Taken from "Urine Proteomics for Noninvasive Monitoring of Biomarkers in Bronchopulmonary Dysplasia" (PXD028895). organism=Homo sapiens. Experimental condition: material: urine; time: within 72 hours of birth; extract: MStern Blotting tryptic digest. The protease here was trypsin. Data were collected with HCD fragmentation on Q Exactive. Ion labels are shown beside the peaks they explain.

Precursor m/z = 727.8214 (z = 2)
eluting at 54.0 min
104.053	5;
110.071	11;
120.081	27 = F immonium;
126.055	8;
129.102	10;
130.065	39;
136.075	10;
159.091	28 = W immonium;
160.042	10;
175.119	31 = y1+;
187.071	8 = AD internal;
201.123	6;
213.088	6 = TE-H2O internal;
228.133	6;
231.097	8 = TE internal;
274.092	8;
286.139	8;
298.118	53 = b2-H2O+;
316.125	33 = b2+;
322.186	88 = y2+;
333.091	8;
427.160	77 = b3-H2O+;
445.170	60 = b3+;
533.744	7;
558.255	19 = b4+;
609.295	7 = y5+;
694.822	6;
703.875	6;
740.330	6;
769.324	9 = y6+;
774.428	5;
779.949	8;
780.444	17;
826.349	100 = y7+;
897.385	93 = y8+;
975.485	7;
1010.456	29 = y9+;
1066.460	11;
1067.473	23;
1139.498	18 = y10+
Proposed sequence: (+27.99)-WTELAGC(+57.02)TADFR
Chance of being right: 0.90
Competing matches: none
Mods: formylation on the N-terminus and carbamidomethylation on C7 | Calculated mass: 1453.6296 Da | Precursor mass error: -0.9 ppm | Intensity explained: 76% | Backbone bonds with an ion: 8 of 11 | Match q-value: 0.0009 | Neutral mass: 1453.628 Da | Order taken from the database: W1-T2, T8-D10